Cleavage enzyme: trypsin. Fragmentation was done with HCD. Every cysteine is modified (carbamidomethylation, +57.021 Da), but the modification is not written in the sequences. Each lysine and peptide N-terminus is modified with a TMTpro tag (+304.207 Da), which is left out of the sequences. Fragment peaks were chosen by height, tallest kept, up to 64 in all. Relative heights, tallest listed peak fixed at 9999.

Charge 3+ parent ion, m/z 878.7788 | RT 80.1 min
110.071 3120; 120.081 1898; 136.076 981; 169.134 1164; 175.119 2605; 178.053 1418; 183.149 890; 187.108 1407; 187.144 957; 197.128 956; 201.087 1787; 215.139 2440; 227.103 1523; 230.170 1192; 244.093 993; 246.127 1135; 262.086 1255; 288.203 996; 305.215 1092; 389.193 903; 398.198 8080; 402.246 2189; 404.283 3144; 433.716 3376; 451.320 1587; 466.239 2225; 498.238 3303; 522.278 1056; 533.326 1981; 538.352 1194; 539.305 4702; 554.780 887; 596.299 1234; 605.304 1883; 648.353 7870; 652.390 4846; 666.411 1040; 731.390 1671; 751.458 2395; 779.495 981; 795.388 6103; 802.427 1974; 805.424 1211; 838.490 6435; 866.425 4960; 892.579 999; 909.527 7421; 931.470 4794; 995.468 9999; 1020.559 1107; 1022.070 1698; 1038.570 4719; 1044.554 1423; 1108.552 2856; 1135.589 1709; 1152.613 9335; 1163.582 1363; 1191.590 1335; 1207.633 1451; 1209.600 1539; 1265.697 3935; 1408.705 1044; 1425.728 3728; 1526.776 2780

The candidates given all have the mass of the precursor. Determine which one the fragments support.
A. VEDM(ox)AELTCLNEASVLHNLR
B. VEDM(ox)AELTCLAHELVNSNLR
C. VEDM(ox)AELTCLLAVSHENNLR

Option A, VEDM(ox)AELTCLNEASVLHNLR. b and y ions with a match: 21 for A, 15 for B and 15 for C.

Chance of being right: 99%
Ion assignments:
b6: 995.468
y10: 1152.613
b3: 648.353
y8: 909.527
y7: 838.490
b4: 795.388
b5: 866.425
y5: 652.390
b6-CH4SO: 931.470
y9: 1038.570
y4: 539.305
y11: 1265.697
y12: 1425.728
b1: 404.283
H immonium: 110.071
b7: 1108.552
y13: 1526.776
y1: 175.119
int. LT: 215.139
y6: 751.458
y3: 402.246
b2: 533.326
b5-CH4SO: 802.427
int. AE: 201.087
y10-NH3: 1135.589
b4-CH4SO: 731.390
b8: 1209.600
b7-CH4SO: 1044.554
int. SV: 187.108
b8-H2O: 1191.590
int. TC: 262.086
y9-H2O: 1020.559
intact tag: 305.215
y4-NH3: 522.278
y12-NH3: 1408.705
y2: 288.203
int. NE: 244.093
int. LT-CO: 187.144
int. LT-H2O: 197.128